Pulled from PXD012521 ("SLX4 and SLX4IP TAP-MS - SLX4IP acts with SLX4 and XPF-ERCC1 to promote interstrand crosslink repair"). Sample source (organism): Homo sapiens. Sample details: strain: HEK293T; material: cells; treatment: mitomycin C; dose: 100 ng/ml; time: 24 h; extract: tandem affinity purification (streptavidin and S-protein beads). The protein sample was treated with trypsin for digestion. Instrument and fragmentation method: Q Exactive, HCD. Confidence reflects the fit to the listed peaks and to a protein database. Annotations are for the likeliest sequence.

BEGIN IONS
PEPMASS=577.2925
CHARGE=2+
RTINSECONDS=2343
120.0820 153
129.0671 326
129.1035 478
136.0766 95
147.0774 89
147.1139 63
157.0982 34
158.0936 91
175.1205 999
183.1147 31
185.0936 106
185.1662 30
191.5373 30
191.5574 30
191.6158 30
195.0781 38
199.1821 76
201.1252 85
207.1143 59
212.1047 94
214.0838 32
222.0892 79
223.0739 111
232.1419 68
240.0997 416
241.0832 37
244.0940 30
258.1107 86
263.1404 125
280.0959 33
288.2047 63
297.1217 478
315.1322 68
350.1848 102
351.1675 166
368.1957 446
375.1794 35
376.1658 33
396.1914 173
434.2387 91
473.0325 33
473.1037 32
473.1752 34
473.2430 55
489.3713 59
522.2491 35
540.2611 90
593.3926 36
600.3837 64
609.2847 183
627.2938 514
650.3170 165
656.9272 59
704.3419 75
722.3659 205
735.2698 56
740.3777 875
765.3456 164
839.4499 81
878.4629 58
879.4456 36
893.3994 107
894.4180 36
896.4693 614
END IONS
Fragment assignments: 175.1205 (y1) | 540.2611 (y3) | 627.2938 (y4) | 740.3777 (y5) | 839.4499 (y6) | 896.4693 (y7) | 258.1107 (b2) | 315.1322 (b3) | 158.0936 (y1-NH3) | 375.1794 (y2-H2O) | 376.1658 (y2-NH3) | 522.2491 (y3-H2O) | 609.2847 (y4-H2O) | 722.3659 (y5-H2O) | 878.4629 (y7-H2O) | 879.4456 (y7-NH3) | 240.0997 (b2-H2O) | 241.0832 (b2-NH3) | 297.1217 (b3-H2O) | 396.1914 (b4-H2O) | 129.1035 (internal GV-CO) | 157.0982 (internal GV) | 183.1147 (internal LS-H2O) | 201.1252 (internal LS) | 120.0820 (Imm-F)
Top hit: EQGVLSFW[Dioxidation]R
Conf.: 0.90
PTMs: dioxidation on W8; Chemical formula: C52H76N14O16; Theoretical neutral mass: 1152.5564 Da; Precursor error: +12.2 ppm; Bond coverage: 6 of 8; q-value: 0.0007; Residues the ladder does not order: E1-Q2, F7-W8